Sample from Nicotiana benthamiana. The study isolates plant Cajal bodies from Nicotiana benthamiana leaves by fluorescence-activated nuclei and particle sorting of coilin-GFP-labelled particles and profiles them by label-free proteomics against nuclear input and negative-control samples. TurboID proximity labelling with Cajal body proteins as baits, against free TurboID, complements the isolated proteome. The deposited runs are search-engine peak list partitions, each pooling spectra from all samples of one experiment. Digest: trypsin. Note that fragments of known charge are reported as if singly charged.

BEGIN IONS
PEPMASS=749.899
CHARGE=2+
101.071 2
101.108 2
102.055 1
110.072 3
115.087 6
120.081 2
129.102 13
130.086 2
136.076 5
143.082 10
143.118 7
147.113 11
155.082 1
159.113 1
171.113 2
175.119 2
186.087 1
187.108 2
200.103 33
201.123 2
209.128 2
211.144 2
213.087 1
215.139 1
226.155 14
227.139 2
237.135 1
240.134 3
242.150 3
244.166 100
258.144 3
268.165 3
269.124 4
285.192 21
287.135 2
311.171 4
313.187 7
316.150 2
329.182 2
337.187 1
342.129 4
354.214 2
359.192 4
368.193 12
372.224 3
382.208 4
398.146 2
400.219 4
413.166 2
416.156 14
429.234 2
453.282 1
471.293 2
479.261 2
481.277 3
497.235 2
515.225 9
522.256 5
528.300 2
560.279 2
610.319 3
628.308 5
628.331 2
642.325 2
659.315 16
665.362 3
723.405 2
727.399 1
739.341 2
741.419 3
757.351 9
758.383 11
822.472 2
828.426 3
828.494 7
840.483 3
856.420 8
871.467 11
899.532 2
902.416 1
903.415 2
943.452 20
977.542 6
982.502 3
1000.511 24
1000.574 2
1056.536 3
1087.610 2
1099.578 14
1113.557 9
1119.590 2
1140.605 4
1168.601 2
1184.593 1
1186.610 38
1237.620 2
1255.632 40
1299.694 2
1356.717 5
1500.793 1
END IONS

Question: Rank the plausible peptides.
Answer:
  AAGLSVEIVHYDPK (confidence 0.99)

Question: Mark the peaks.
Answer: immonium K at 101.108; immonium E at 102.055; immonium H at 110.072; a2 at 115.087; y1-H2O at 129.102; y1-NH3 at 130.086; immonium Y at 136.076; b2 at 143.082; internal GL-CO at 143.118; y1 at 147.113; internal SV-CO at 159.113; internal GL at 171.113; internal SV at 187.108; b3 at 200.103; internal LS at 201.123; internal DP at 213.087; y2-H2O at 226.155; y2-NH3 at 227.139; internal VH at 237.135; internal GLS-H2O at 240.134; internal AGL at 242.150; y2 at 244.166; internal GLS at 258.144; a4 at 285.192; b4 at 313.187; internal SVE at 316.150; internal AGLS at 329.182; y3 at 359.192; a5 at 372.224; b5-H2O at 382.208; b5 at 400.219; internal HYD at 416.156; internal LSVE at 429.234; internal EIVH at 479.261; b6-H2O at 481.277; internal VHYD at 515.225; y4 at 522.256; b7-H2O at 610.319; b7 at 628.331; y5 at 659.315; b8-H2O at 723.405; b8 at 741.419; y6 at 758.383; b9-H2O at 822.472; b9 at 840.483; y7 at 871.467; b10 at 977.542; y8-H2O at 982.502; y8 at 1000.511; y9 at 1099.578; b11 at 1140.605; y10-H2O at 1168.601; y10 at 1186.610; b12-H2O at 1237.620; b12 at 1255.632; y11 at 1299.694; y12 at 1356.717

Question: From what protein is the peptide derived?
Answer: Chloroplast stem-loop binding protein of 41 kDa a, chloroplastic (LOC104242851, A0A1U7YBU4, Nicotiana sylvestris), residues 314 to 327; it is shared, with other genes numbering 2.

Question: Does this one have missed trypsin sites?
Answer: It has none.

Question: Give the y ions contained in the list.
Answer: y1, y2, y3, y4, y5, y6, y7, y8, y9, y10, y11 and y12.

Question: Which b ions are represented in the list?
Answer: b2, b3, b4, b5, b7, b8, b9, b10, b11 and b12.